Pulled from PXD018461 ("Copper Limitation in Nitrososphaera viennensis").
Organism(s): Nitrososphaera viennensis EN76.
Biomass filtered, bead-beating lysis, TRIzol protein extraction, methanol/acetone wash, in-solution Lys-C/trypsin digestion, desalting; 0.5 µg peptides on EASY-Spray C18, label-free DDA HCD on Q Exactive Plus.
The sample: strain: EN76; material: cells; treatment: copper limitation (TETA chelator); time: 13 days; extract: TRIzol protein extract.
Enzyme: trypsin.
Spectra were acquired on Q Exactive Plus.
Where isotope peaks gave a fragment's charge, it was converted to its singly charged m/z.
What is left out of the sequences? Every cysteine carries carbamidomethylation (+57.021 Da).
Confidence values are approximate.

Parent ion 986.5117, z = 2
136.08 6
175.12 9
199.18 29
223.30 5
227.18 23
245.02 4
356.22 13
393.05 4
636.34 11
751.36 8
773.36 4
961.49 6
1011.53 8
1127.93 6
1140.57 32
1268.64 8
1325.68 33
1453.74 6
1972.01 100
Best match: LLEYQGKELFDQYGIR
Certainty: 0.99
Formula: C91H138N22O27 | Theoretical neutral mass: 1971.0102 Da | Error: -0.7 ppm | Matched intensity: 90% | Bonds covered: 9 of 15 | Protein match: Succinyl-CoA ligase (ADP-forming) beta subunit (sucC, A0A060HDX2) | Residues: 8-23 | Organism: Nitrososphaera viennensis | Stretches of unproven order: G6-K7, L9-F10, Q12-I15
Annotation: {"imm(Y)": 136.08, "y1": 175.12, "a2": 199.18, "b2": 227.18, "b3": 356.22, "y5": 636.34, "y6": 751.36, "b8": 961.49, "y8": 1011.53, "y9": 1140.57, "y11": 1325.68, "y12": 1453.74, "parent": 1972.01}